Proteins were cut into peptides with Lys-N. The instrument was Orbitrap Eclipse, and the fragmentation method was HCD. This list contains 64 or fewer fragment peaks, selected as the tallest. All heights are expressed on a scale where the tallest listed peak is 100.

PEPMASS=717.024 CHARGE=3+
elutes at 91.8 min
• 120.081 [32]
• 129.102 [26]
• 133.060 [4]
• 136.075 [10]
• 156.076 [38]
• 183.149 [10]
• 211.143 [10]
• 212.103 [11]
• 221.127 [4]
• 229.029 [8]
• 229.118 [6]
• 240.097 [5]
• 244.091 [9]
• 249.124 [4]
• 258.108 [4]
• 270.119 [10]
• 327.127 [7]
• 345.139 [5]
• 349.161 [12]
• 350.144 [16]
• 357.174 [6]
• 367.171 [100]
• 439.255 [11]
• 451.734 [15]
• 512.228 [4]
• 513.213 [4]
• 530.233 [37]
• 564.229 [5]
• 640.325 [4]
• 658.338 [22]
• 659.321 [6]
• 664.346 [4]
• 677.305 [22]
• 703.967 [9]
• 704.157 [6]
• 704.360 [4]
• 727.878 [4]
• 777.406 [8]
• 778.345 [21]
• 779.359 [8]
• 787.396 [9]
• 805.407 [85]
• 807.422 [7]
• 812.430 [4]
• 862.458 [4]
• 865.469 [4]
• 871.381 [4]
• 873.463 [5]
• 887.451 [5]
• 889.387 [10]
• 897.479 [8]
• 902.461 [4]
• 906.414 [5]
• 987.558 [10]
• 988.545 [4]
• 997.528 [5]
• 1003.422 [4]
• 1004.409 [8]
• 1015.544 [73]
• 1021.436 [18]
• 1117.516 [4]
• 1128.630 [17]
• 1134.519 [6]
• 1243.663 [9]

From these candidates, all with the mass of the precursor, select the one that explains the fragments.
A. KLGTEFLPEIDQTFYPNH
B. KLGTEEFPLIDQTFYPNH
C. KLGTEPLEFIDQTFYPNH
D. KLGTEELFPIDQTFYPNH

(B)

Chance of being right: 0.99
Peak annotations:
m/z 120.081: imm(F)
m/z 136.075: imm(Y)
m/z 156.076: y1
m/z 183.149: int. PL-CO
m/z 211.143: int. PL
m/z 212.103: int. PN
m/z 221.127: int. TF-CO
m/z 229.118: int. ID
m/z 244.091: int. DQ
m/z 249.124: int. TF
m/z 270.119: y2
m/z 327.127: int. DQT-H2O
m/z 345.139: int. DQT
m/z 349.161: y3-H2O
m/z 350.144: y3-NH3
m/z 357.174: int. IDQ
m/z 367.171: y3
m/z 439.255: int. PLID
m/z 451.734: b8^2+
m/z 512.228: y4-H2O
m/z 513.213: y4-NH3
m/z 530.233: y4
m/z 640.325: b6-H2O
m/z 658.338: b6
m/z 677.305: y5
m/z 727.878: b13-H2O^2+
m/z 778.345: y6
m/z 787.396: b7-H2O
m/z 805.407: b7
m/z 889.387: y7-NH3
m/z 902.461: b8
m/z 906.414: y7
m/z 997.528: b9-H2O
m/z 1003.422: y8-H2O
m/z 1004.409: y8-NH3
m/z 1015.544: b9
m/z 1021.436: y8
m/z 1128.630: b10
m/z 1134.519: y9
m/z 1243.663: b11